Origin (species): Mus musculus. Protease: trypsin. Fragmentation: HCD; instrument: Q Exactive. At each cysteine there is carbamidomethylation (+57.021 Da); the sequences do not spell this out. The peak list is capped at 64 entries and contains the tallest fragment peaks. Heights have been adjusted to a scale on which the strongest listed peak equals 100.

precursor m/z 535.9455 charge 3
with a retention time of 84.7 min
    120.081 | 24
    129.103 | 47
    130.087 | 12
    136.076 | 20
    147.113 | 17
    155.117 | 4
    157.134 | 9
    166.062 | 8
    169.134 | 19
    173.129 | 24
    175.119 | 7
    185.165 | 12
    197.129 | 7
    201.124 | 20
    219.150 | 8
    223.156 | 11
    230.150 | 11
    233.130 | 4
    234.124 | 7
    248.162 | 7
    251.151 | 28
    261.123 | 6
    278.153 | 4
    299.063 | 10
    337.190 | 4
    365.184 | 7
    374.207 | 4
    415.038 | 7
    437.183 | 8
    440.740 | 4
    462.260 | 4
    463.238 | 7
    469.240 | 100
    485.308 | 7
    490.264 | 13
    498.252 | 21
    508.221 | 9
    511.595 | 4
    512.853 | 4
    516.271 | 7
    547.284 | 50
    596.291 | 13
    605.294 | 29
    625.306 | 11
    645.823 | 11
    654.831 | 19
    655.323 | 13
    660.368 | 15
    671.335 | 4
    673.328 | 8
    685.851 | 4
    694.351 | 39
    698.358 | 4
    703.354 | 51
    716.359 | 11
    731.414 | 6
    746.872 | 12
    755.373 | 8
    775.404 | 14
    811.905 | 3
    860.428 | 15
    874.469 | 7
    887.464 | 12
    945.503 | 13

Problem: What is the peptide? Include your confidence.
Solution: LSPVAEEFRDRMR (confident, 99%)

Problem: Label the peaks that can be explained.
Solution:
Imm-F 120.081
a2 173.129
y1 175.119
b2 201.124
y6++ 440.740
y3 462.260
y11+++ 469.240
y12+++ 498.252
y9-H2O++ 596.291
y9++ 605.294
y10-H2O++ 645.823
y10++ 654.831
y11-H2O++ 694.351
y11++ 703.354
b12++ 716.359
y12++ 746.872
Apparently also in the isolation window: TKPYIQVDIGGGQTK, 3+, precursor 535.63. Ions: y1 147.113, b2 230.150, y2 248.162, b4 490.264, y6 547.284, y7 660.368, b6 731.414, y9 874.469, b8 945.503